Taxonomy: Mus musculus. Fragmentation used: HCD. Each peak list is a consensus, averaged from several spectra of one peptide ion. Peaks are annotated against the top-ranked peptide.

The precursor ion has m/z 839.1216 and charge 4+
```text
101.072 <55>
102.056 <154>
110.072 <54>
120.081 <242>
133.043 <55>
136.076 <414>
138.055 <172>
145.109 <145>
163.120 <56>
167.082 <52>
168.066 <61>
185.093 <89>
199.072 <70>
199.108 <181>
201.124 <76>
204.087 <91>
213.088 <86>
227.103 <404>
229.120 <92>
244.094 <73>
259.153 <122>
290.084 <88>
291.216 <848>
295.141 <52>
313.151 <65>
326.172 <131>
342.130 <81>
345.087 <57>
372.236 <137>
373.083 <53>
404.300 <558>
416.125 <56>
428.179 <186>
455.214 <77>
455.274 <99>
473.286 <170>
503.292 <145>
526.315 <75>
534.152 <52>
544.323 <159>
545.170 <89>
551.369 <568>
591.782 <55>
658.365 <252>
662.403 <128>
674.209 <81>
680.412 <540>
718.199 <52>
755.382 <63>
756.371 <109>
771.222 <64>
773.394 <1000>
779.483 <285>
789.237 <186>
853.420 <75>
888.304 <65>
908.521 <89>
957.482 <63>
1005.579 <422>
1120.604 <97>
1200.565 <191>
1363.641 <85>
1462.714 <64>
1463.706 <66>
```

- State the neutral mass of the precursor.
  The expression (m/z − 1.00728) × 4 evaluates to 3352.457 Da.

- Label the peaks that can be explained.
  291.216 -> y1, 404.300 -> y2, 551.369 -> y3, 680.412 -> y4, 779.483 -> y5, 908.521 -> y6, 1005.579 -> y7, 503.292 -> y7 2+, 1120.604 -> y8, 259.153 -> b1, 372.236 -> b2, 473.286 -> b3, 544.323 -> b4, 658.365 -> b5, 773.394 -> b6, 957.482 -> b8, 1200.565 -> b10, 1363.641 -> b11, 662.403 -> y4-H2O, 455.274 -> b3-H2O, 526.315 -> b4-H2O, 755.382 -> b6-H2O, 756.371 -> b6-NH3, 853.420 -> b7-NH3, 167.082 -> internal PS-H2O, 185.093 -> internal PS, 199.108 -> internal PE-CO, 201.124 -> internal EV-CO, 213.088 -> internal DP, 227.103 -> internal PE, 229.120 -> internal EV, 244.094 -> internal QD, 290.084 -> internal C(cam)E, 295.141 -> internal PSQ-H2O, 313.151 -> internal PSQ, 326.172 -> internal PEV, 342.130 -> internal EDP, 428.179 -> internal DPSQ, 455.214 -> internal PEVE, 534.152 -> internal DC(cam)EE, 101.072 -> imm(Q), 102.056 -> imm(E), 120.081 -> imm(F), 133.043 -> imm(C(cam)), 136.076 -> imm(Y), 145.109 -> cleaved tag

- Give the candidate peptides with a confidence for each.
  (itraq4)-NLTANDPSQDYVAS(ph)DC(cam)EEDPEVEFLK(itraq4) [confident, 98%]